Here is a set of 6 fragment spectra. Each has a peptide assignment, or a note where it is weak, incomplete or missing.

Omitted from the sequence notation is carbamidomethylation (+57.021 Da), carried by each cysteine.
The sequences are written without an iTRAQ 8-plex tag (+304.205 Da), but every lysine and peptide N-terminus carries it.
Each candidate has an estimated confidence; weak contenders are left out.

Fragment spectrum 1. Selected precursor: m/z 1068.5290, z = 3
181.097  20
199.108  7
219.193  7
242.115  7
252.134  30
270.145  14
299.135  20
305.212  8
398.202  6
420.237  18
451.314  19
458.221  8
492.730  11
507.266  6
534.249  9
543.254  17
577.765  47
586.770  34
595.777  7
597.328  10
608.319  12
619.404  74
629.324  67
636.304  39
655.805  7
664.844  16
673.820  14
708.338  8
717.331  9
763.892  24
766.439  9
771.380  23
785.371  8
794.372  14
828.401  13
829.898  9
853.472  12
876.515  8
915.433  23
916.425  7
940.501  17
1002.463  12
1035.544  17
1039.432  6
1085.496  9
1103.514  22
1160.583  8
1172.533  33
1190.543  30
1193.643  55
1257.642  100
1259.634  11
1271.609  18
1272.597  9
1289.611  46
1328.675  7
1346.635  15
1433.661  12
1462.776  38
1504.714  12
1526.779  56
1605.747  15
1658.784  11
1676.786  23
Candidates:
1) DSTYGSSTSVGSATAPTAPGYSSM[+15.9949]PAK as its M+1 isotope [0.99]
Protein's organism: Phaeodactylum tricornutum
Assigned peaks:
181.097: internal PT-H2O
199.108: internal PT
252.134: internal TAP-H2O
270.145: internal TAP
305.212: cleaved tag
420.237: b1
451.314: y1
507.266: b2
597.328: y9-CH4SO(2+)
608.319: b3
619.404: y3
629.324: y9(2+)
664.844: y10(2+)
763.892: y12(2+)
766.439: y4
771.380: b4
828.401: b5
853.472: y5
915.433: b6
940.501: y6
1002.463: b7
1085.496: b8-H2O
1103.514: b8
1160.583: y8
1172.533: b9-H2O
1190.543: b9
1193.643: y9-CH4SO
1257.642: y9
1271.609: b10-H2O
1289.611: b10
1328.675: y10
1346.635: b11
1433.661: b12
1462.776: y12-CH4SO
1504.714: b13
1526.779: y12
1605.747: b14
1658.784: b15-H2O
1676.786: b15

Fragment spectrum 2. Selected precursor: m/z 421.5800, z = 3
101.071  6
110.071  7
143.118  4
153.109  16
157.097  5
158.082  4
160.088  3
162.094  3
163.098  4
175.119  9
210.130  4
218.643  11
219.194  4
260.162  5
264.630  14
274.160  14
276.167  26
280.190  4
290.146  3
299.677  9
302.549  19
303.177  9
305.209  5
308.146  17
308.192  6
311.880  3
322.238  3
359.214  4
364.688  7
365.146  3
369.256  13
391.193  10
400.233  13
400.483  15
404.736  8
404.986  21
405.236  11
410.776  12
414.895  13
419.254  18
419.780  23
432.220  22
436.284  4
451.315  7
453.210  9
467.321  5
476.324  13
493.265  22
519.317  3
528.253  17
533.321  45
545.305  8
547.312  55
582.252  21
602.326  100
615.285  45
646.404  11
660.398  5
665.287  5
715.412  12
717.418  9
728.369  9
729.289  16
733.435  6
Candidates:
1) NQIGIEGAR as its M+1 isotope [0.99]
Protein's organism: Phaeodactylum tricornutum
Assigned peaks:
101.071: immonium Q
175.119: y1
303.177: y3
419.254: b1
432.220: y4
519.317: a2
545.305: y5
547.312: b2
602.326: y6
660.398: b3
715.412: y7
717.418: b4

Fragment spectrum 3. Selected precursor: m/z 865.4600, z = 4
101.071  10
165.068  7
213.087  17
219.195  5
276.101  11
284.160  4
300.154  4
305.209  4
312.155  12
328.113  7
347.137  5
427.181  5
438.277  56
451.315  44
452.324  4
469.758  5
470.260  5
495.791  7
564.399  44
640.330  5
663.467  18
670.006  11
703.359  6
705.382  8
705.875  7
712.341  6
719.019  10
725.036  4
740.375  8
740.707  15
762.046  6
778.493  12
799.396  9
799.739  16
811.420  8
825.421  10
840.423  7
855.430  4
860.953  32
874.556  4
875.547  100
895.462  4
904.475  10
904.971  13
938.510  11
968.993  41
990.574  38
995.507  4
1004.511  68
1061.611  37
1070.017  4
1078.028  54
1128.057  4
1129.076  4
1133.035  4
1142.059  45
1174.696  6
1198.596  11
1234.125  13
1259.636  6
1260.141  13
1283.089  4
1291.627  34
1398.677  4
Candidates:
1) YEDLLISDRPDVSEAM[+15.9949]QLADPDVIK as its M+2 isotope [0.99]
Protein's organism: Phaeodactylum tricornutum
Assigned peaks:
101.071: immonium Q
213.087: internal PD
276.101: internal M[+15.9949]Q
300.154: internal LAD
305.209: cleaved tag
312.155: internal PDV
328.113: internal DPD
347.137: internal AM[+15.9949]Q
427.181: internal DPDV
438.277: y5(2+)
451.315: y1
495.791: y6(2+)
564.399: y2
663.467: y3
705.382: b9(2+)
712.341: b3
778.493: y4
811.420: b11(2+)
825.421: b4
840.423: y20(3+)
860.953: b12(2+)
875.547: y5
895.462: b13-H2O(2+)
904.475: b13(2+)
904.971: b13(2+)+i
938.510: b5
968.993: b14(2+)
990.574: y6
995.507: b15-H2O(2+)
1004.511: b15(2+)
1061.611: y7
1078.028: b16(2+)
1142.059: b17(2+)
1174.696: y8
1198.596: b18(2+)
1234.125: b19(2+)
1260.141: y20(2+)
1291.627: b20(2+)

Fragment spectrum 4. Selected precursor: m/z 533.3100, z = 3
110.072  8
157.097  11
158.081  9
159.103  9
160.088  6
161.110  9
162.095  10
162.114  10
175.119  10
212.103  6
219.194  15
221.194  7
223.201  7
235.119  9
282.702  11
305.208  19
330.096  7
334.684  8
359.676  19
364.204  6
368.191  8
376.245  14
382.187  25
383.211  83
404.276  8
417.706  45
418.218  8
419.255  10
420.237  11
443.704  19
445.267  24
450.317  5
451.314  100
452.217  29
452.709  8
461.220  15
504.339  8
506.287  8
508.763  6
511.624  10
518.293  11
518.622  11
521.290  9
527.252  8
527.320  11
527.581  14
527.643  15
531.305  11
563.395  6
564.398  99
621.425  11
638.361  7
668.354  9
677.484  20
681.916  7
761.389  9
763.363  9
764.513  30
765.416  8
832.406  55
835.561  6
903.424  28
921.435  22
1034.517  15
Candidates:
1) ACP[+15.9949]NASILK [0.75]
Assigned peaks:
282.702: y2(2+)
305.208: cleaved tag
376.245: b1
451.314: y1
564.398: y2
677.484: y3
763.363: b4
764.513: y4
835.561: y5
903.424: b6-H2O
921.435: b6
1034.517: b7

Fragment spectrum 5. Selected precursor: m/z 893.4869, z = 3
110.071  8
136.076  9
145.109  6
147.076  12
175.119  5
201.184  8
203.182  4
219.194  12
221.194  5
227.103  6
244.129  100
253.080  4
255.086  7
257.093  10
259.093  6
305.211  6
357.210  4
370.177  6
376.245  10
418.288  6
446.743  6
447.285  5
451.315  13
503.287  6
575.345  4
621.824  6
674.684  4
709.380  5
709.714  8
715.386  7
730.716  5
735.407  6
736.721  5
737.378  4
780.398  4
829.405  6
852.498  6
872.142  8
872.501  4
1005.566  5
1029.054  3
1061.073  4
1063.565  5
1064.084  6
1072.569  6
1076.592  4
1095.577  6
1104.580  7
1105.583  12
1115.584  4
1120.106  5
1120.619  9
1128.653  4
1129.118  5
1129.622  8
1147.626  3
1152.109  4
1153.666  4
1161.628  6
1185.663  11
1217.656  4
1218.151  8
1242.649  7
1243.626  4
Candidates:
1) AAQM[+15.9949]GILALMVHEQLGVSPPPPV as its M+3 isotope [0.20]
2) AAQM[+15.9949]GILALMVHEQ[+0.9840]LGVSPPPPV as its M+2 isotope [0.05]
Assigned peaks (top candidate):
110.071: immonium H
305.211: cleaved tag
376.245: b1
447.285: b2
575.345: b3
1005.566: b7
1076.592: b8

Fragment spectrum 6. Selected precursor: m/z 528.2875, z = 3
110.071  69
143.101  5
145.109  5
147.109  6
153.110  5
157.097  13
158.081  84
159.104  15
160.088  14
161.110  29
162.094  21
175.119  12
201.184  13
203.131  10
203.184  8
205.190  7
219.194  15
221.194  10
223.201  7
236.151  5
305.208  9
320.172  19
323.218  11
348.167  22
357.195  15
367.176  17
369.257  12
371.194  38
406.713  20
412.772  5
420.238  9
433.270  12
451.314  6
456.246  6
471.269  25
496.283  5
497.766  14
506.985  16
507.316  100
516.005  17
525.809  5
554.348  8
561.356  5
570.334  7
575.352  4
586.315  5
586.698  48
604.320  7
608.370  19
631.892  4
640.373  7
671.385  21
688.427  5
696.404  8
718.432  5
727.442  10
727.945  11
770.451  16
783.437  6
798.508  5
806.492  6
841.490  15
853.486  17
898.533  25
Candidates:
1) DSPHAVTVPGAAR as its M+1 isotope [0.99]
Protein's organism: Phaeodactylum tricornutum
Assigned peaks:
110.071: immonium H
175.119: y1
371.194: b4(2+)
406.713: b5(2+)
420.238: b1
456.246: b6(2+)
471.269: y5
497.766: b7-H2O(2+)
570.334: y6
586.315: b3-H2O
604.320: b3
671.385: y7
770.451: y8
841.490: y9

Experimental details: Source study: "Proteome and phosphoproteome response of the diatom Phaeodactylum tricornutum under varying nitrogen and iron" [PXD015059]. Organism(s): Phaeodactylum tricornutum. The diatom Phaeodactylum tricornutum was grown under varying iron levels over a diel cycle, or under short-term nitrogen changes with different nitrogen sources. The proteome and phosphoproteome were profiled with iTRAQ labelling to find phosphorylation changes tied to nutrient status. The peptides come from proteins digested with trypsin. Acquired on LTQ Orbitrap Velos.